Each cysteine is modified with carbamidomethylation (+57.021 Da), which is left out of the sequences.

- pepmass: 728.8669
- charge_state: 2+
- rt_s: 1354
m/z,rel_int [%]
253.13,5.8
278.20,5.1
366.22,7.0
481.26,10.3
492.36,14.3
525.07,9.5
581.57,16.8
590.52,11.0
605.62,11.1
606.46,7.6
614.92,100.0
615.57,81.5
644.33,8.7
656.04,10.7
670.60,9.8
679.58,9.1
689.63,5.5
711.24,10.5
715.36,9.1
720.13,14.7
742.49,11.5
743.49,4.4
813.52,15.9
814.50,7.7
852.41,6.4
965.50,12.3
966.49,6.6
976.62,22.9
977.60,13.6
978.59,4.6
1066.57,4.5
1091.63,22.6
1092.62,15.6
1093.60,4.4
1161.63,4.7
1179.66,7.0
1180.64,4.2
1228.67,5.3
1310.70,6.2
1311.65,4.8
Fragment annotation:
y10^2: 614.92
y8: 976.62
y9: 1091.63
y7: 813.52
y9 iso1: 1092.62
p-18^2: 720.13
y4: 492.36
y8 iso1: 977.60
b8: 965.50
y6: 742.49
b10^2: 590.52
b11^2: 656.04
b4: 481.26
y11-18^2: 670.60
y11^2: 679.58
b6: 715.36
b5: 644.33
y7 iso1: 814.50
b10: 1179.66
b3: 366.22
b8 iso1: 966.49
b7: 852.41
b11: 1310.70
y10: 1228.67
y2: 278.20
b11 iso1: 1311.65
b10-18: 1161.63
b9: 1066.57
y6 iso1: 743.49
b10 iso1: 1180.64
Possible peptides:
1. VEHDYAHITLMK [near certain, 99%]
Modifications: none | Monoisotopic mass: 1455.7180 Da | Precursor mass error: +0.8 ppm | Intensity explained: 71% | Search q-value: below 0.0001 | Precursor neutral mass: 1455.719 Da

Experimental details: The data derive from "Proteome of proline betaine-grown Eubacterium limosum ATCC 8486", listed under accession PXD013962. Sample: Eubacterium limosum. Sample conditions: strain: ATCC 8486; material: cells; medium: defined medium with 50 mM proline betaine; treatment: growth substrate proline betaine. Protein cleavage by trypsin. MS used: Orbitrap Fusion. MS2 resolution: low (0.5 m/z tolerance).